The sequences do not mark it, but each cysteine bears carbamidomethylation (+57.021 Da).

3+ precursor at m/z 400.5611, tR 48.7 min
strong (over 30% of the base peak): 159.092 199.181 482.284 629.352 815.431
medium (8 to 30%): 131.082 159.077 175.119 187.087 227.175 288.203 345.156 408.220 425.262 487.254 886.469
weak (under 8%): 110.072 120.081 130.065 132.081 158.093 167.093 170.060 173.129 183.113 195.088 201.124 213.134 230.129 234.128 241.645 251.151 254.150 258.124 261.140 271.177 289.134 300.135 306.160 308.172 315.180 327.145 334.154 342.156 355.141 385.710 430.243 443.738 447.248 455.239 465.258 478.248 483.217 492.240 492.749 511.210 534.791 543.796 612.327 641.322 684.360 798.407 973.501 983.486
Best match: LLSAWFGHLR
Confidence: confident
Mods: none | Elemental formula: C58H86N16O12 | Theoretical neutral mass: 1198.6611 Da | Error: +0.3 ppm | Bonds covered: 9 of 9 | Protein match: Ankyrin repeat and death domain-containing protein 1A (ANKDD1A, Q495B1) | Location: 96-105 | Neutral mass: 1198.661 Da | Stretches of unproven order: none
Annotated peaks: [(175.119, "y1+"), (288.203, "y2+"), (425.262, "y3+"), (213.134, "y3++"), (482.284, "y4+"), (241.645, "y4++"), (629.352, "y5+"), (315.180, "y5++"), (815.431, "y6+"), (408.220, "y6++"), (886.469, "y7+"), (443.738, "y7++"), (973.501, "y8+"), (487.254, "y8++"), (543.796, "y9++"), (227.175, "b2+"), (158.093, "y1-NH3+"), (271.177, "y2-NH3+"), (465.258, "y4-NH3+"), (612.327, "y5-NH3+"), (798.407, "y6-NH3+"), (478.248, "y8-H2O++"), (534.791, "y9-H2O++"), (199.181, "a2+"), (131.082, "SA-CO internal"), (159.077, "SA internal"), (167.093, "GH-CO internal"), (173.129, "LS-CO internal"), (183.113, "LS-H2O internal"), (195.088, "GH internal"), (201.124, "LS internal"), (230.129, "AW-CO internal"), (251.151, "HL internal"), (258.124, "AW internal"), (306.160, "WF-CO internal"), (308.172, "GHL internal"), (327.145, "SAW-H2O internal"), (334.154, "WF internal"), (342.156, "FGH internal"), (345.156, "SAW internal"), (455.239, "FGHL internal"), (110.072, "Imm-H"), (120.081, "Imm-F"), (159.092, "Imm-W")]

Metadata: Sample organism: Homo sapiens. Ion dissociation was performed by HCD.